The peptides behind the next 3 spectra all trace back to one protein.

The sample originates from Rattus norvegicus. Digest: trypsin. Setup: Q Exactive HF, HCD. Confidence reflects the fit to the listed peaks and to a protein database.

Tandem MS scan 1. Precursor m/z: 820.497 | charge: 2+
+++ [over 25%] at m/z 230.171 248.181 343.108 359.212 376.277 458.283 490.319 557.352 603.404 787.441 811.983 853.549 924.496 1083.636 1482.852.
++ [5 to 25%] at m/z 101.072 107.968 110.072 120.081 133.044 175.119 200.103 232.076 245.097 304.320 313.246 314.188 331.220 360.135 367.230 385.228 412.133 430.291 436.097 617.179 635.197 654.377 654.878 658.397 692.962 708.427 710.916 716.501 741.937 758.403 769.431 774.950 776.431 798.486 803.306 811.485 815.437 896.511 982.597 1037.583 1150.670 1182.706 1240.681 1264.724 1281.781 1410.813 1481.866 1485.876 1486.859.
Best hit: (+229.16)-EVVTEHLINK(+229.16)
Conf.: firm
Alternatives: none in contention
Fragment assignments: y(1) 376.28 | y(2) 490.32 | y(3) 603.40 | y(5) 853.55 | y(6) 982.60 | y(7) 1083.64 | y(8) 1182.71 | y(9) 1281.78 | b(1) 359.21 | b(2) 458.28 | b(3) 557.35 | b(4) 658.40 | b(5) 787.44 | b(6) 924.50 | b(7) 1037.58 | b(8) 1150.67 | b(9) 1264.72 | b(5)-H2O 769.43 | a(1) 331.22 | a(2) 430.29 | a(6) 896.51 | prec-H2O²⁺ 811.49 | prec-NH3²⁺ 811.98 | imm(H) 110.07 | intact tag 230.17

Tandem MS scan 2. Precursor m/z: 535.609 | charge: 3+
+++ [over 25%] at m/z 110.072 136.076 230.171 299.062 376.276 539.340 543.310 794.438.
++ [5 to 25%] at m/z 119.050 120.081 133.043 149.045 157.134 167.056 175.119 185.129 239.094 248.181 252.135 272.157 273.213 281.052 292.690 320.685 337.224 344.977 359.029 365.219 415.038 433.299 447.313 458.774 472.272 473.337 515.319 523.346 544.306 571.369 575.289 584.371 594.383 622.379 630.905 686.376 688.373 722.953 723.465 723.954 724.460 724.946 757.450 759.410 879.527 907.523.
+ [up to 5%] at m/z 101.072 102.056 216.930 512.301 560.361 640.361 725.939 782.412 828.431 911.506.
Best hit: (+229.16)-TEDLAC(+57.02)M(+15.99)YK(+229.16)
Conf.: firm
Alternatives: none in contention
Fragment assignments: y(1) 376.28 | y(2) 539.34 | y(3) 686.38 | b(3) 575.29 | b(4) 688.37 | b(5) 759.41 | y(3)-CH4SO 622.38 | y(4)-CH4SO 782.41 | imm(E) 102.06 | imm(C(cam)) 133.04 | imm(Y) 136.08 | intact tag 230.17

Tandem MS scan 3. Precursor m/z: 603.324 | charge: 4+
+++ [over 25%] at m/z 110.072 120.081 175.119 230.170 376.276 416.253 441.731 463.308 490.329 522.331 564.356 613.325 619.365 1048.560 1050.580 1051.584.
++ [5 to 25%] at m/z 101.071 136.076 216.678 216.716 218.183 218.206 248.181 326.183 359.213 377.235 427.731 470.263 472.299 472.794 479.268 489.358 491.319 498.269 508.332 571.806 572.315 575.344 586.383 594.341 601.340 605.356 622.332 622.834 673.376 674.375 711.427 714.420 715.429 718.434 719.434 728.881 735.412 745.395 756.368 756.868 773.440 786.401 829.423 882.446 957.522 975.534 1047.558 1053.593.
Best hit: (+229.16)-EIESGHIFTVNDQFTSK(+229.16)
Conf.: firm
Alternatives: none in contention
Fragment assignments: y(1) 376.28 | y(2) 463.31 | y(3) 564.36 | y(4) 711.43 | b(1) 359.21 | b(2) 472.30 | b(3) 601.34 | b(5) 745.40 | b(6) 882.45 | b(6)²⁺ 441.73 | b(7)²⁺ 498.27 | b(8)²⁺ 571.81 | b(9)²⁺ 622.33 | b(11)²⁺ 728.88 | b(12)²⁺ 786.40 | b(9)-H2O²⁺ 613.33 | imm(Q) 101.07 | imm(H) 110.07 | imm(F) 120.08 | intact tag 230.17 | b(9)²⁺ isotope 622.83

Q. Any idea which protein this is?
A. Cullin-3 (Cul3, B5DF89).

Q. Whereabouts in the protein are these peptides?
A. EVVTEHLINK (79-88), TEDLACMYK (293-301), EIESGHIFTVNDQFTSK (652-668).

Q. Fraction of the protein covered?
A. Residues covered: 36; residues in the protein: 768; coverage: 5%.